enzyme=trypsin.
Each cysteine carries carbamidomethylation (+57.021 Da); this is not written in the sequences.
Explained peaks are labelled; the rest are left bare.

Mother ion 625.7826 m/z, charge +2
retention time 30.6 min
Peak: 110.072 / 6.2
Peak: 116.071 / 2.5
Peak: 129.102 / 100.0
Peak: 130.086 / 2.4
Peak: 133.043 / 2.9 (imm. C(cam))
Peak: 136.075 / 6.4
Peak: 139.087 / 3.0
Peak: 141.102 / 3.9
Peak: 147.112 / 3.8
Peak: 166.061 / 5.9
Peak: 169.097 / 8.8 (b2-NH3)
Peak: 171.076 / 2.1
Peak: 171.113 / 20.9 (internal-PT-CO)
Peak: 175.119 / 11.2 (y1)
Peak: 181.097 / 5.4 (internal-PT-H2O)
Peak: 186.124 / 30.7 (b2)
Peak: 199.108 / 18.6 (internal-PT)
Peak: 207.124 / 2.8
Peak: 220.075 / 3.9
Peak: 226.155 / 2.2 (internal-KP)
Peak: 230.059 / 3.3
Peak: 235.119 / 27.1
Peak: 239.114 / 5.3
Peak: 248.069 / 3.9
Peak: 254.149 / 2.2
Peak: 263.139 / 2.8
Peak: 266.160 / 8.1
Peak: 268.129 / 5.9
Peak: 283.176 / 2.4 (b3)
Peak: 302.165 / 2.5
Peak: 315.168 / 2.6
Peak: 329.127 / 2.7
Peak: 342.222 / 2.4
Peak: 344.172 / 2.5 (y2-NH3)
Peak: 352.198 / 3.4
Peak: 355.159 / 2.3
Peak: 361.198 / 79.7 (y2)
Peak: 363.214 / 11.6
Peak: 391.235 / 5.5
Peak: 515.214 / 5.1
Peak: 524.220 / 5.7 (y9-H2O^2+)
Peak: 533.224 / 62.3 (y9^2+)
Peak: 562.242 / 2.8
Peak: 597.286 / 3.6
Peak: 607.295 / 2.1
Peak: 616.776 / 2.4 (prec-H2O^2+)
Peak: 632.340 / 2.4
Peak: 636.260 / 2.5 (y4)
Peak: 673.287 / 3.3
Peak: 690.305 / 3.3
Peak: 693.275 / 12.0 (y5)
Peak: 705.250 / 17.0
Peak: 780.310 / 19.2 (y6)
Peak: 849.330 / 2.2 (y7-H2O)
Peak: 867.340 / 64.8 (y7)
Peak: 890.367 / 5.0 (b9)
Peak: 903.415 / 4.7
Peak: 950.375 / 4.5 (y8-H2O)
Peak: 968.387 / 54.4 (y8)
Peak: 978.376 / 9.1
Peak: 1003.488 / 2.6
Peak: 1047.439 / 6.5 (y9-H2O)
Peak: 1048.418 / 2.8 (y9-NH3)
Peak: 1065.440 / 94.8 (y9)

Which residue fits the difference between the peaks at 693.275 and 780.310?
The interval measures 87.035 and matches serine (S), residue mass 87.032.

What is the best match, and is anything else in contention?
GKPTSSGCDWR
Probability correct: 0.99

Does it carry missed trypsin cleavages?
Count: 0.

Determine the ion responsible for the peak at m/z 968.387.
m/z 968.387 is identified as y8, representing the last 8 residues (TSSGCDWR), charge 1+.

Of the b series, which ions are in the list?
b2, b3 and b9.